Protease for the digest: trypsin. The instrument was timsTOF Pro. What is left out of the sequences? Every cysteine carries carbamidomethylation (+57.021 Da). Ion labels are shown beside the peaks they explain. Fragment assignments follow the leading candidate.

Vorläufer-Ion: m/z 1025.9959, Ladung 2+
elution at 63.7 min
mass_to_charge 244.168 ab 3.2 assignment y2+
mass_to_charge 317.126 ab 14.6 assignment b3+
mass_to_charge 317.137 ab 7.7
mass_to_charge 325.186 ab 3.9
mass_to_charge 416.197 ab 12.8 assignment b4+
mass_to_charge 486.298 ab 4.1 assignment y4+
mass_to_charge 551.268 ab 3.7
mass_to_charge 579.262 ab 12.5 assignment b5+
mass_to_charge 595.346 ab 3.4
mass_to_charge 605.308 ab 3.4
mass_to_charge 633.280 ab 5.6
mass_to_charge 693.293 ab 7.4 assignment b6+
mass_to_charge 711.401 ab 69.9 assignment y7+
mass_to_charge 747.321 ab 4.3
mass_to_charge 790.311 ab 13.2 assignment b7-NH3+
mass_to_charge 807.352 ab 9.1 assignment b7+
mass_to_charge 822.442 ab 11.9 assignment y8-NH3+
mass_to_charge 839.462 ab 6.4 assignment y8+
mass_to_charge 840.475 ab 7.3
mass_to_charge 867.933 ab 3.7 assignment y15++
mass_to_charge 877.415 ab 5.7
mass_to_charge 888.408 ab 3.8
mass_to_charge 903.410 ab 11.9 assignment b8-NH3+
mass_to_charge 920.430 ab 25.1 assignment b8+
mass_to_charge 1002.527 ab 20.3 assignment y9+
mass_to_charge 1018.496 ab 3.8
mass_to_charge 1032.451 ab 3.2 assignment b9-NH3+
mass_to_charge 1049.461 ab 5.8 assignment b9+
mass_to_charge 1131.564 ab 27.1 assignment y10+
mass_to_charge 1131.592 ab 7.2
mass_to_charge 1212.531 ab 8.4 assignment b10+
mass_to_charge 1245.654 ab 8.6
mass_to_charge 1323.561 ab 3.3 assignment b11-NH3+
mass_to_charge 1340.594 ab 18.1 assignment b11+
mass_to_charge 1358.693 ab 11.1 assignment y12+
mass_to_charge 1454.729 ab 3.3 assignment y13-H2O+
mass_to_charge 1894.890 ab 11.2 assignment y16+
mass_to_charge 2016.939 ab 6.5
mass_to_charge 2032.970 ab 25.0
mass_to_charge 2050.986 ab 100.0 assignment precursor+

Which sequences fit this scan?
- GVCVYNNIEYQPGAEIPK [99%]

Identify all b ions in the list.
b3, b4, b5, b6, b7, b8, b9, b10 and b11.